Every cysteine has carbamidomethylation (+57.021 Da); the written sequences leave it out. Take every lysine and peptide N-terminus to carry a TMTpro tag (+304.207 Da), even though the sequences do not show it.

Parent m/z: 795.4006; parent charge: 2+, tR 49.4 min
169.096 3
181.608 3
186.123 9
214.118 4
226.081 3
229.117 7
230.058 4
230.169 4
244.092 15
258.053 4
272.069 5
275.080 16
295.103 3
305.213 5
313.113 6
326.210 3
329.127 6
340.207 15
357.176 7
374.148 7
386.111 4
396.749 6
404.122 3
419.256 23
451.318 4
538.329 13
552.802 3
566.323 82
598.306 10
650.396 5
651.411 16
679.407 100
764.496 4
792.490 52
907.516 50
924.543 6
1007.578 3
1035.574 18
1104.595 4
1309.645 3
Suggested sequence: NFILDQCNVY
Probability correct: 0.99
Modified residues: only the fixed ones | Molecular formula: C65[13C]7H109N15[15N]2O21S | Monoisotopic mass: 1588.7880 Da | Precursor mass error: -0.9 ppm | Share of listed intensity explained: 81% | Bond coverage: 7 of 9
What each peak is:
m/z 419.256: b1
m/z 566.323: b2
m/z 679.407: b3
m/z 792.490: b4
m/z 907.516: b5
m/z 1035.574: b6
m/z 1309.645: b8
m/z 538.329: a2
m/z 651.411: a3
m/z 764.496: a4
m/z 1007.578: a6
m/z 186.123: internal NV-CO
m/z 214.118: internal NV
m/z 229.117: internal LD
m/z 244.092: internal DQ
m/z 275.080: internal CN
m/z 357.176: internal LDQ
m/z 374.148: internal CNV
m/z 404.122: internal DQC
m/z 305.213: whole tag

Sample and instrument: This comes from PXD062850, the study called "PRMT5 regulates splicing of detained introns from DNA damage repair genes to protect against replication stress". The analysed material came from Homo sapiens. Sample conditions: material: Merkel cell carcinoma cells. Protein digestion was performed with trypsin. The instrument in this experiment was Orbitrap Eclipse; ions were fragmented by HCD.